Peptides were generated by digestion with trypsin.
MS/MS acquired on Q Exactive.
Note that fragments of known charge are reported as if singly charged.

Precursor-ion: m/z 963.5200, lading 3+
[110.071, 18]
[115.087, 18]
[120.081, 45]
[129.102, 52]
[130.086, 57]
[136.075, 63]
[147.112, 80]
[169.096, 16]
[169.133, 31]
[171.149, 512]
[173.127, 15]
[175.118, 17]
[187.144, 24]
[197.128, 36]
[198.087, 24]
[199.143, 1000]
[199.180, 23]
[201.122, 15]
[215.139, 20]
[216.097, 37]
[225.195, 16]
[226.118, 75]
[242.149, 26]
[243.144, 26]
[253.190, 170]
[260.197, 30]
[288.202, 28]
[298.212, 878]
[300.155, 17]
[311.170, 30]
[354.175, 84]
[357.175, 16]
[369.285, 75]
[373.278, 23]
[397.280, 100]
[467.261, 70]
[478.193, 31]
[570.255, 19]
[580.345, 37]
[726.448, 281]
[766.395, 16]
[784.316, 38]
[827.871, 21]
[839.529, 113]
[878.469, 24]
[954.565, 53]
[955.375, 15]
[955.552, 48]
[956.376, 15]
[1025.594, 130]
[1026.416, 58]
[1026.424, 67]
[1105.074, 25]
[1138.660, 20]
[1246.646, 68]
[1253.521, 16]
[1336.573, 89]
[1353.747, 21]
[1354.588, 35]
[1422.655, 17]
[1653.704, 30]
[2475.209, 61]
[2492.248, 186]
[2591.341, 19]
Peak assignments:
mz,ion
129.10,y1-18
130.09,y1-17
147.11,y1
169.10,internal-PA
169.13,internal-VP-28
171.15,a2
187.14,y3^2+
197.13,internal-VP
198.09,internal-NT-18
199.14,b2
215.14,internal-TL
216.10,internal-NT
226.12,internal-PQ
242.15,internal-QL
260.20,y2
298.21,b3
300.16,internal-LAD
354.18,internal-PQQ
369.29,a4
373.28,y3
397.28,b4
467.26,b9-18^2+
580.35,internal-PQQLI
726.45,y6
839.53,y7
954.57,y8
1025.59,y9
1105.07,y20^2+
1246.65,y23^2+
2475.21,y23-17
2492.25,y23
2591.34,y24
Suggested sequence: VVVVPADDRNN(deam)GNAINTLADLPQQLIK
Conf.: low, 55%
Other candidates: VVVVPADDRNNGN(deam)AINTLADLPQQLIK, very low, 15%; VVVVPADDRN(deam)NGNAINTLADLPQQLIK, very low, 15%; something unlisted, very low, 15%